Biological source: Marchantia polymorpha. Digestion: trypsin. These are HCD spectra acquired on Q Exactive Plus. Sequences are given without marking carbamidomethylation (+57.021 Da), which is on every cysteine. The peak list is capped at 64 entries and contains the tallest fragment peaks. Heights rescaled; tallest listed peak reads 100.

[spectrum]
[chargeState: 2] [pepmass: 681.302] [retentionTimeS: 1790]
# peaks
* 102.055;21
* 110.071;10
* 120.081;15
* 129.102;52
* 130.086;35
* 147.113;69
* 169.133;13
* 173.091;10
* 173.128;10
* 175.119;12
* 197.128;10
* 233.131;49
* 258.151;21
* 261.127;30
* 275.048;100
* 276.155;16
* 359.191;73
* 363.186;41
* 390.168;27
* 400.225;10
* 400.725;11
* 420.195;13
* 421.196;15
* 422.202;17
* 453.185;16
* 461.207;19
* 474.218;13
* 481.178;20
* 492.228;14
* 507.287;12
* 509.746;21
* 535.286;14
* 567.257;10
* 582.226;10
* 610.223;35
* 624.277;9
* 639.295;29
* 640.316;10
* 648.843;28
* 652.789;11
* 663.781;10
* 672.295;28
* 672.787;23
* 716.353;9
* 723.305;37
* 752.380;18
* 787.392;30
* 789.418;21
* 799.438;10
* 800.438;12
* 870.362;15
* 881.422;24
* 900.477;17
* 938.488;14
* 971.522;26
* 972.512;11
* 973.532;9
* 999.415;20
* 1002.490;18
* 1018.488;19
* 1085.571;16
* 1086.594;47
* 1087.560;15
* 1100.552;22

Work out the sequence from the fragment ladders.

The neutral mass is 1360.589 Da for the 2+ precursor at m/z 681.302.

Start at 19.018 (water plus a proton) and follow the y series from the C-terminus:
y1 147.113: +128.095 = K
y2 276.155: +129.042 = E
y3 363.186: +87.031 = S
y4 492.228: +129.042 = E
y5 639.295: +147.067 = F
y6 752.380: +113.085 = L/I
y7 881.422: +129.042 = E
y8 1018.488: +137.066 = H
Last y ion to whole peptide (MH+): 343.11 = a gap of unknown composition

From a start of one proton (1.007), the b ions read from the N-terminal end:
b? 481.178: +480.171 = a gap of unknown composition
b? 610.223: +129.045 = E
b? 723.305: +113.082 = L/I
b? 870.362: +147.057 = F
b? 999.415: +129.053 = E
How far from the last b ion to MH+ minus water? 344.17 = a gap of unknown composition

Result: [gap 343.11]HELFESEK, incomplete where a mass is shown. L stands for leucine or isoleucine, which have the same mass.

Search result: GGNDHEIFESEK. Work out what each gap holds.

343.11: GGND, 343.113 by calculation
Whole peptide: calculated 1360.590 Da, measured 1360.589.

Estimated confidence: very high, 99%
Marked peaks: 102.055 immonium E, 110.071 immonium H, 120.081 immonium F, 129.102 y_1-H2O, 130.086 y_1-NH3, 147.113 y_1, 276.155 y_2, 363.186 y_3, 453.185 a_5, 474.218 y_4-H2O, 481.178 b_5, 492.228 y_4, 509.746 y_8++, 567.257 y_9++, 582.226 a_6, 610.223 b_6, 624.277 y_10++, 639.295 y_5, 652.789 y_11++, 672.295 precursor-H2O++, 672.787 precursor-NH3++, 723.305 b_7, 752.380 y_6, 870.362 b_8, 881.422 y_7, 999.415 b_9, 1018.488 y_8